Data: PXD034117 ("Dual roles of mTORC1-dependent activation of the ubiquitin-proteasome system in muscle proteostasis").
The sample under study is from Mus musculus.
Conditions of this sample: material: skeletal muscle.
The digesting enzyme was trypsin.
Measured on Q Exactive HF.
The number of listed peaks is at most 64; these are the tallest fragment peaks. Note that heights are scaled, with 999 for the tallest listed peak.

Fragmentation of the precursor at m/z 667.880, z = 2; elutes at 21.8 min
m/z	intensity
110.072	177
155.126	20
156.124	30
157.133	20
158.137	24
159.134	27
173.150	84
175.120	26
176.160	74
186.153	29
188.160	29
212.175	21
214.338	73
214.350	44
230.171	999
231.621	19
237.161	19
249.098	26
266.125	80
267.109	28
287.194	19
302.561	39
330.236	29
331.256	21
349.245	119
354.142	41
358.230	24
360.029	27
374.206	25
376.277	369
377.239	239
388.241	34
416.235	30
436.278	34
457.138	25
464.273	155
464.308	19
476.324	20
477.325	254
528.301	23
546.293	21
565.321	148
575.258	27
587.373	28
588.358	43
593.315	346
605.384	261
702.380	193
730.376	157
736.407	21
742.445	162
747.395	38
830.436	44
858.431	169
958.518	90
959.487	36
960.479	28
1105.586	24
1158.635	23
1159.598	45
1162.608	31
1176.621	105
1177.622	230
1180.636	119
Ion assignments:
mz,ion
110.072,Imm-H
230.171,whole tag
249.098,int. EH-18
266.125,int. HQ
267.109,int. EH
349.245,a(1)
354.142,int. SEH
376.277,y(1)
377.239,b(1)
436.278,a(2)
464.273,b(2)
477.325,y(2)
565.321,a(3)
587.373,y(3)-18
588.358,y(3)-17
593.315,b(3)
605.384,y(3)
702.380,a(4)
730.376,b(4)
742.445,y(4)
830.436,a(5)
858.431,b(5)
958.518,y(6)
959.487,b(6)
Leading candidate: (+229.16)-FSEHQTK(+229.16) 99%
Modified residues: a TMT 6/10/11-plex tag on the N-terminus and a TMT 6/10/11-plex tag on K7
Chemical formula: C54[13C]8H97N13[15N]2O17
Intensity explained: 73%
Cleavages seen: 6 of 6
From protein: Collagen alpha-3(VI) chain (Col6a3, E9PWQ3)
Position in protein: 889-895
Taxon: Mus musculus
Precursor neutral mass: 1333.745 Da
Residues whose order the peaks leave open: none